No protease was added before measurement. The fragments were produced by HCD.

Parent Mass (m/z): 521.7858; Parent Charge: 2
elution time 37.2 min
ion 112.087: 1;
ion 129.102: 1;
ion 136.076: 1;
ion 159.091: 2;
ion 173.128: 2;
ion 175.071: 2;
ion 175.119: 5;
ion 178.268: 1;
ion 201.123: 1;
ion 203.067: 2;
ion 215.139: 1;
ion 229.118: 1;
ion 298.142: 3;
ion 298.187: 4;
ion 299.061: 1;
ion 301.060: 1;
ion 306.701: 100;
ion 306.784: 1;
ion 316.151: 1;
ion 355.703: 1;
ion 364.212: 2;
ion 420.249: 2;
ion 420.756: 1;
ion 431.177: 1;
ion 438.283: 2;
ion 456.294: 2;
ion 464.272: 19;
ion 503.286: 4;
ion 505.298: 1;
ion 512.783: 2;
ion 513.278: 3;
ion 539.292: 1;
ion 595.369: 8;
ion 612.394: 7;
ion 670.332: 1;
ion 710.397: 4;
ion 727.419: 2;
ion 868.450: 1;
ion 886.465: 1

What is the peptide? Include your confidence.
DSIDPALRR, probability 90%; DSLDPALRR, probability 5%
These differ only by I and L, which have the same mass.

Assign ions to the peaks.
306.701 y5++, 464.272 y8++, 595.369 y5-NH3, 612.394 y5, 175.119 y1, 710.397 y6-NH3, 298.187 y5-NH3++, 513.278 precursor-NH3++, 298.142 b3-H2O, 203.067 b2, 512.783 precursor-H2O++, 727.419 y6, 175.071 a2, 438.283 int(PALR), 173.128 int(SI-CO), 364.212 y6++, 868.450 b8, 420.756 y7++, 431.177 b4, 355.703 y6-NH3++, 112.087 imm(R-NH3), 229.118 int(ID), 316.151 b3, 201.123 int(SI)

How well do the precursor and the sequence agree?
Calculation gives m/z 521.7856, hence an error of +0.3 ppm.